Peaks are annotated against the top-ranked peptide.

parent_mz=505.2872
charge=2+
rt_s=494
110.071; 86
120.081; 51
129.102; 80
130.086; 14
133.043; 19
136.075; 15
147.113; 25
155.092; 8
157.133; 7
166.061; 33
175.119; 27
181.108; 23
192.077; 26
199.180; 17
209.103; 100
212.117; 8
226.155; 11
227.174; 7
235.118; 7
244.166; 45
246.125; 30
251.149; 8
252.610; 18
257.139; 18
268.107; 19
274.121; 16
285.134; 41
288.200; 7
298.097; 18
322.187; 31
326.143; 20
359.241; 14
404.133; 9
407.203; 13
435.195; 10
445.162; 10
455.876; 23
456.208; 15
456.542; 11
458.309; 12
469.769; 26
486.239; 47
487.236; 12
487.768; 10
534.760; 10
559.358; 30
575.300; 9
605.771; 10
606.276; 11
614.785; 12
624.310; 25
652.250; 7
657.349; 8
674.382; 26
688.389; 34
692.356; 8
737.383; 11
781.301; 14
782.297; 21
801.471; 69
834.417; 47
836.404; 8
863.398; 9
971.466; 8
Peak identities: 147.113 (y1 +K), 244.166 (y2 +P), 575.300 (y5 +ETT), 688.389 (y6 +L), 801.471 (y7 +L), 469.769 (y8^2+ +H), 209.103 (b2 +AH), 322.187 (b3 +L), 129.102 (y1-18), 130.086 (y1-17), 226.155 (y2-18), 181.108 (a2), 110.071 (immonium H)
Match: AHLLETTPK
Estimated confidence: very strong, 99%
Modifications: none
Calculated mass: 1008.5604 Da
Protein: Isoform 2 of Serine/threonine-protein kinase TAO2 (TAOK2, Q9UL54-2)
Protein's organism: Homo sapiens
Stretches of unproven order: E5-T7

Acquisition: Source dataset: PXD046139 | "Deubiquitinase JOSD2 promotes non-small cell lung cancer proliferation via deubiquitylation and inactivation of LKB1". Derived from Homo sapiens. Conditions of this sample: material: cell lysate affinity pull-down. Digestion enzyme: trypsin. Tandem mass spectra were obtained on Q Exactive Plus by means of HCD fragmentation.